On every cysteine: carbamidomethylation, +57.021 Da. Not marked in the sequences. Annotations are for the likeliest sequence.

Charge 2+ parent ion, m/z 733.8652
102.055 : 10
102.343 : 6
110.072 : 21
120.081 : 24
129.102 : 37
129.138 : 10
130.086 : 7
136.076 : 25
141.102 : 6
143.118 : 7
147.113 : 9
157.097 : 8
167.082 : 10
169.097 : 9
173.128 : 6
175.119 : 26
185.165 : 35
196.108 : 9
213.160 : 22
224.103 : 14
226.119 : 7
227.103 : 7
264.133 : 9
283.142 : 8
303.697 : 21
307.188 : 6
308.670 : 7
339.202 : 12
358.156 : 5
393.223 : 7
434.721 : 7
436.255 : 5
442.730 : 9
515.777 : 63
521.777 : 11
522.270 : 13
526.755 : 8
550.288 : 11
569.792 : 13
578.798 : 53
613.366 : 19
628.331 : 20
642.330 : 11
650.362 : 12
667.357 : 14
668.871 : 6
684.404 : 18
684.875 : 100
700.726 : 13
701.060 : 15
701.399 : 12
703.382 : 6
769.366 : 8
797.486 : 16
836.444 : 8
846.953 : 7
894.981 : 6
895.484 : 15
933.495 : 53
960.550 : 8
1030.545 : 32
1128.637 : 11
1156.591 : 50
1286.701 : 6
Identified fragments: immonium E at 102.055 | immonium F at 120.081 | internal VG-CO at 129.102 | internal VG at 157.097 | y1 at 175.119 | a2 at 185.165 | b2 at 213.160 | b4-H3PO4 at 339.202 | y3 at 393.223 | b5-H3PO4 at 436.255 | y8²⁺ at 515.777 | y4 at 522.270 | y9-H3PO4²⁺ at 550.288 | y10-H3PO4²⁺ at 578.798 | y11-H3PO4²⁺ at 628.331 | y5 at 650.362 | p-H3PO4²⁺ at 684.875 | y6 at 836.444 | y7 at 933.495 | y8 at 1030.545 | y10-H3PO4 at 1156.591
Call: LVGS[Phospho]PPWKEAFR
Match probability: 99%
Molecular formula: C66H100N17O19P
Monoisotopic mass: 1465.7119 Da
Share of listed intensity explained: 57%
Bond coverage: 8 of 11
Protein match: RPA-interacting protein (RPAIN, Q86UA6)
Residues: 15-26

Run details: Material from Homo sapiens was analysed. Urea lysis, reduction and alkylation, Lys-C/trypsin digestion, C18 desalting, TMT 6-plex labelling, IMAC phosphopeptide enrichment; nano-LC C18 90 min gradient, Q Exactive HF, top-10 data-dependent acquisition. The sample: material: cultured cells (cell line). Tandem mass spectra were obtained on Q Exactive HF.